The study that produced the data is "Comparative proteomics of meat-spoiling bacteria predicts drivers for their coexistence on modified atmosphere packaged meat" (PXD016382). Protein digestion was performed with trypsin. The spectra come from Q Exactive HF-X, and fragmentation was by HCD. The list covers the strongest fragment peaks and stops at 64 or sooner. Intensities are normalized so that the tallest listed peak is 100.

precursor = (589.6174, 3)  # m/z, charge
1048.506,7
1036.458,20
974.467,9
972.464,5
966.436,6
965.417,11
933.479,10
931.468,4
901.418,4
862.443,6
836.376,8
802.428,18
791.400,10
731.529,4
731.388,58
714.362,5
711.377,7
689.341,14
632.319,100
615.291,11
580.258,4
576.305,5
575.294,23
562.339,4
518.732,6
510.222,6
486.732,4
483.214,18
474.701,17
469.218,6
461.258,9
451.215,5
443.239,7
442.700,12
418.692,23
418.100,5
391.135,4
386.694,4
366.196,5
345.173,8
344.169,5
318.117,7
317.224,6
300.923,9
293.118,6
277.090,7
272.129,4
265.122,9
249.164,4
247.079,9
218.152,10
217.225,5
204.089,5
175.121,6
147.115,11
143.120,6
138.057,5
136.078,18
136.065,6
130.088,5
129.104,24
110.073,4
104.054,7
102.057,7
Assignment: KGEM[+15.9949]INM[+15.9949]EAVGNGQTR
Assignment confidence: 90%
Elemental formula: C69H119N23O27S2
Calculated mass: 1765.8087 Da
Precursor error: +12.2 ppm
Bond coverage: 8 of 15
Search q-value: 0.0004
From protein: Large ribosomal subunit assembly factor BipA (typA, A0AB35FWT7)
Location: 427-442
Species: Leuconostoc gelidum
Measured neutral mass: 1765.830 Da
Residues whose order the peaks leave open: K1-I5, G11-N12, G13-T15
Ion assignments: 632.32 -> y6, 731.39 -> y7, 575.29 -> b5, 418.69 -> b7 2+, 1036.46 -> b9, 483.21 -> b8 2+, 802.43 -> y8, 474.70 -> b8-NH3 2+, 689.34 -> b6, 615.29 -> y6-NH3, 965.42 -> b8, 461.26 -> y4, 836.38 -> b7, 345.17 -> b6 2+, 104.05 -> immonium M, 277.09 -> internal-EM[+15.9949], 443.24 -> y4-H2O, 102.06 -> immonium E, 510.22 -> b9-NH3 2+, 175.12 -> y1, 518.73 -> b9 2+, 972.46 -> b9-CH4SO, 714.36 -> y7-NH3, 366.20 -> y7 2+, 931.47 -> y9, 901.42 -> b8-CH4SO, 391.14 -> internal-NM[+15.9949]E